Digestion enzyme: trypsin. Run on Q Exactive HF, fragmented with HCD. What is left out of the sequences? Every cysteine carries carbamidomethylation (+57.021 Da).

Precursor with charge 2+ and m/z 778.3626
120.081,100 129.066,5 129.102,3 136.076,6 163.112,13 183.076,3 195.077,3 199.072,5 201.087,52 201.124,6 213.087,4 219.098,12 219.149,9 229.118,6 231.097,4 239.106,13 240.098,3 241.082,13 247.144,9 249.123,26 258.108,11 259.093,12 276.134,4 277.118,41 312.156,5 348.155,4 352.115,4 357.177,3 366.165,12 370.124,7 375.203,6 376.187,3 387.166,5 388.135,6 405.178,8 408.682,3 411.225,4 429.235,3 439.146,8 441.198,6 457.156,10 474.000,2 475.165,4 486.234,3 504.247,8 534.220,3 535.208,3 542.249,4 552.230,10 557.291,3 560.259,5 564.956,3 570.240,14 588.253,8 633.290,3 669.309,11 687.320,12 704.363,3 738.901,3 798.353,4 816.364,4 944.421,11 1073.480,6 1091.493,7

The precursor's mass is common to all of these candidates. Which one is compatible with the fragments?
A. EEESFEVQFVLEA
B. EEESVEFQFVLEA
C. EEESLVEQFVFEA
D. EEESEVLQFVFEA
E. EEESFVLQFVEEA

C

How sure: 0.99
Peaks accounted for:
120.081 imm(F)
201.087 y2-H2O+
277.118 FE internal
249.123 FE-CO internal
570.240 b5-H2O+
241.082 b2-H2O+
259.093 b2+
687.320 b6+
219.098 y2+
366.165 y3+
944.421 b8+
669.309 b6-H2O+
258.108 EQ internal
457.156 b4-H2O+
219.149 FV-CO internal
247.144 FV internal
504.247 VEQF internal
588.253 b5+
405.178 EQF internal
1091.493 b9+
370.124 b3-H2O+
229.118 VE internal
201.124 SL internal
375.203 QFV internal
1073.480 b9-H2O+
388.135 b3+
387.166 EQF-H2O internal
560.259 a5+
798.353 b7-H2O+
276.134 QF internal
348.155 y3-H2O+
816.364 b7+
231.097 a2+
475.165 b4+
376.187 VFE internal
240.098 EQ-H2O internal
429.235 ESLV internal
357.177 VEQ internal